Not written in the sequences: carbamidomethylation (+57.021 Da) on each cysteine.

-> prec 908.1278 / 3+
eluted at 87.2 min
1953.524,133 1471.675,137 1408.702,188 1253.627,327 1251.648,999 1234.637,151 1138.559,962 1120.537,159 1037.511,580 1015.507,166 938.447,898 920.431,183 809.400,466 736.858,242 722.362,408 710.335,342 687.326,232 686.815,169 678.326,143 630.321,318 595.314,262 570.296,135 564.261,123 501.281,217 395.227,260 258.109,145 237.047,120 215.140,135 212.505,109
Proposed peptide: SVKWEKQEGNEGVLTVEVDAETFK, probability 99%
Mods: none; Monoisotopic mass: 2721.3497 Da; Precursor error: +4.3 ppm; Share of listed intensity explained: 72%; Backbone bonds with an ion: 12 of 23; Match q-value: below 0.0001; From protein: Trigger factor (tig, A0ABM5LZT8); Protein positions: 2-25; Measured neutral mass: 2721.362 Da; Order not fixed by the main ion series: S1-W4, K6-E8, G9-G12, A20-E21, T22-K24
Explained peaks: internal-LT (215.14) | internal-QE (258.11) | y3+ (395.23) | b4+ (501.28) | y5+ (595.31) | b5+ (630.32) | b12++ (686.82) | y6+ (710.34) | y7+ (809.40) | y8-H2O+ (920.43) | y8+ (938.45) | b8+ (1015.51) | y9+ (1037.51) | y10-H2O+ (1120.54) | y10+ (1138.56) | y11+ (1251.65)

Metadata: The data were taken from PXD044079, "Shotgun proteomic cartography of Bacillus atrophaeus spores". The sample was sourced from Bacillus atrophaeus ATCC 9372. Recorded for this sample: strain: ATCC 9372; material: spores; extract: SDS-PAGE single band, trypsin digest. Enzymatic digestion was performed using trypsin. Recorded on Q Exactive HF.